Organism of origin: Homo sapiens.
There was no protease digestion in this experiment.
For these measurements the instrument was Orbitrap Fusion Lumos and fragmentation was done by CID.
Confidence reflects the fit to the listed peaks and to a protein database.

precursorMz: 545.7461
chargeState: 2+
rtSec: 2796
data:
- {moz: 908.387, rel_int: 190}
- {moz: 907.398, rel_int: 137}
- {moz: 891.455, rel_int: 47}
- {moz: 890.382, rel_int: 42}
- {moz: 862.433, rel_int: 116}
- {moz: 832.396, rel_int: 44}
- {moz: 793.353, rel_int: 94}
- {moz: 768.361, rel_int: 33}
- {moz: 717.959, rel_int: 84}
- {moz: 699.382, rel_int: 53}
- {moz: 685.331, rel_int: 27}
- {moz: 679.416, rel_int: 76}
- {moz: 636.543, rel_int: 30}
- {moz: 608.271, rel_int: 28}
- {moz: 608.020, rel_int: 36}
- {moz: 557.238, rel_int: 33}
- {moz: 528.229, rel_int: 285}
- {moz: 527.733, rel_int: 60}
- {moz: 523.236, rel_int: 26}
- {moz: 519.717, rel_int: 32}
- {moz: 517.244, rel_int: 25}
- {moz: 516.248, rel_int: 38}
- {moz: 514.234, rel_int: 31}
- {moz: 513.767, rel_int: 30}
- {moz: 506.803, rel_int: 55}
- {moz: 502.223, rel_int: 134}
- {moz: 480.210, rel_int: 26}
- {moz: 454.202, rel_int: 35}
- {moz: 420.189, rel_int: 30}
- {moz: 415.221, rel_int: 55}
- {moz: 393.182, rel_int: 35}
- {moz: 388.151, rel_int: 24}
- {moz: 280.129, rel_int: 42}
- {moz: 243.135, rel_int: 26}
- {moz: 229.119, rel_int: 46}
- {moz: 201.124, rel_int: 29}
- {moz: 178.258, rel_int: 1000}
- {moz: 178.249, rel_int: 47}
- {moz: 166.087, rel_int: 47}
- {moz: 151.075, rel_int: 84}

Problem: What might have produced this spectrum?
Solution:
1) EEFKNYNF (prob. 99%)

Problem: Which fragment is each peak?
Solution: y1 = 166.087, y2 = 280.129, y4 = 557.238, y5 = 685.331, y6 = 832.396, b3-18 = 388.151, b4-18 = 516.248, b6-18 = 793.353, b7-18 = 907.398, b7-17 = 908.387, b7-18^2+ = 454.202

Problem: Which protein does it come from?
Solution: Cyclin-dependent kinase 17 (CDK17, Q00537), residues 420 to 427.

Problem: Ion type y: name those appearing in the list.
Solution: y1, y2, y4, y5 and y6.

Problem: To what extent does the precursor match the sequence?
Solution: Error in ppm: +0.8 (calculated m/z 545.7456).

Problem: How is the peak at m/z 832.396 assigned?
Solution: m/z 832.396: y6, the last 6 residues (FKNYNF), charge 1+.